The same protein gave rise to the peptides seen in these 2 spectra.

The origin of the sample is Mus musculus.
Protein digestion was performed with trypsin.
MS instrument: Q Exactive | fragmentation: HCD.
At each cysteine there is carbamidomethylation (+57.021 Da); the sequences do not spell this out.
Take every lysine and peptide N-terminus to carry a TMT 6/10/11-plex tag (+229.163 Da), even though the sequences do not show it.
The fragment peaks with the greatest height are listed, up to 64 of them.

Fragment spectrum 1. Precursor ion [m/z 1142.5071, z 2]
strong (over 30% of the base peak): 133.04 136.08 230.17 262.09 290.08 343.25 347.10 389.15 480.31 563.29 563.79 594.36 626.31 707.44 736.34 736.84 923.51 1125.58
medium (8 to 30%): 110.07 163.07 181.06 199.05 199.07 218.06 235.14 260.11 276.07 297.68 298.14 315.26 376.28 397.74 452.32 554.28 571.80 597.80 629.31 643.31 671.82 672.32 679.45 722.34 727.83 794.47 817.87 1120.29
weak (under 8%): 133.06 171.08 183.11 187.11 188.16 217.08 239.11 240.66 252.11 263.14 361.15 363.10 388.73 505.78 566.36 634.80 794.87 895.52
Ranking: {"IHNLSESDCGEYVCEVSG": 0.99}
Annotation:
110.07 → immonium H
133.04 → immonium C(cam)
136.08 → immonium Y
163.07 → y2
230.17 → intact tag
315.26 → a1
343.25 → b1
347.10 → internal CGE
363.10 → internal SDC
389.15 → internal VCE
452.32 → a2
480.31 → b2
566.36 → a3
594.36 → b3
634.80 → b9-17(2+)
643.31 → b9(2+)
671.82 → b10(2+)
672.32 → b10(2+) isotope
679.45 → a4
707.44 → b4
727.83 → b11-17(2+)
736.34 → b11(2+)
736.84 → b11(2+) isotope
794.47 → b5
817.87 → b12(2+)
895.52 → a6
923.51 → b6
1125.58 → b8

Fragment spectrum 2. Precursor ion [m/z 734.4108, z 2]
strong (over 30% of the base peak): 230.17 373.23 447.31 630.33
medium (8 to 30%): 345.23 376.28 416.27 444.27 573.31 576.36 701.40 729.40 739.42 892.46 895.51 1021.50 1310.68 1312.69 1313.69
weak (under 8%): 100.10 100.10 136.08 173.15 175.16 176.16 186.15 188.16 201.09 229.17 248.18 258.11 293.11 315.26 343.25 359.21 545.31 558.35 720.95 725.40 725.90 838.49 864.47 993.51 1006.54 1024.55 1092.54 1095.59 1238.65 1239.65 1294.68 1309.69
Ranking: {"E[Methyl]AEGVYEAK": 0.90}
Annotation:
136.08 → immonium Y
201.09 → internal AE
230.17 → intact tag
258.11 → internal AEG
293.11 → internal YE
345.23 → a1
373.23 → b1
376.28 → y1
416.27 → a2
444.27 → b2
447.31 → y2
545.31 → a3
558.35 → y3-18
573.31 → b3
576.36 → y3
630.33 → b4
701.40 → a5
725.40 → precursor-18(2+)
725.90 → precursor-17(2+)
729.40 → b5
739.42 → y4
838.49 → y5
864.47 → a6
892.46 → b6
895.51 → y6
993.51 → a7
1006.54 → y7-18
1021.50 → b7
1024.55 → y7
1092.54 → b8
1095.59 → y8

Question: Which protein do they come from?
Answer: Titin (Ttn, A2ASS6).